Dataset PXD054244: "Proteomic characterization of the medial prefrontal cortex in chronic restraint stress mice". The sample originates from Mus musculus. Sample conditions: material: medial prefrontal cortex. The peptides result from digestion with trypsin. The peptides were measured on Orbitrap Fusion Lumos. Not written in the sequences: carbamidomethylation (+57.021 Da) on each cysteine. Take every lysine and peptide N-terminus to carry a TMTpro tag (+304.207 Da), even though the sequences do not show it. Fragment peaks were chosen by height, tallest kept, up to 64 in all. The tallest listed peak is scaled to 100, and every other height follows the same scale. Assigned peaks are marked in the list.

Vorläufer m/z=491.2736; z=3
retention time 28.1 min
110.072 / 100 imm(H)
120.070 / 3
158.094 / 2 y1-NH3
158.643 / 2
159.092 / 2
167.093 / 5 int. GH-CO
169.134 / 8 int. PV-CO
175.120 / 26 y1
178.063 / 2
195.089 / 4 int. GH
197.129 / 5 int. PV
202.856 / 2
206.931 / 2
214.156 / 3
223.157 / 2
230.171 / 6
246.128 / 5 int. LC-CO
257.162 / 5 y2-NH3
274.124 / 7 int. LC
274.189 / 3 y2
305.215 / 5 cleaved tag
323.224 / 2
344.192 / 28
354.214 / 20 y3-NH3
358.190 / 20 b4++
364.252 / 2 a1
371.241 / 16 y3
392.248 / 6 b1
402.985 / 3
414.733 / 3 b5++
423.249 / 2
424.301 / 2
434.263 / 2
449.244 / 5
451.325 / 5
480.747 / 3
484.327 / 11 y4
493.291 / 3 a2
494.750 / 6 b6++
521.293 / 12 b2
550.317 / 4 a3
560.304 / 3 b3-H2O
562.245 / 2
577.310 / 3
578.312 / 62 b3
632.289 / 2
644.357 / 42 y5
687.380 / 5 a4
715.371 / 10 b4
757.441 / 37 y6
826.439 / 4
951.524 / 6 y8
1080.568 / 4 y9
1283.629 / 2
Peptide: SEGHLCLPVR
Est. probability: 0.99
Chemical formula: C57[13C]7H107N17[15N]2O18S | Calculated monoisotopic mass: 1470.7938 Da | Intensity explained: 83% | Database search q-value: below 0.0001 | From protein: NAD kinase 2, mitochondrial (Nadk2, Q8C5H8) | Taxon: Mus musculus | Neutral mass: 1470.799 Da | Stretches of unproven order: none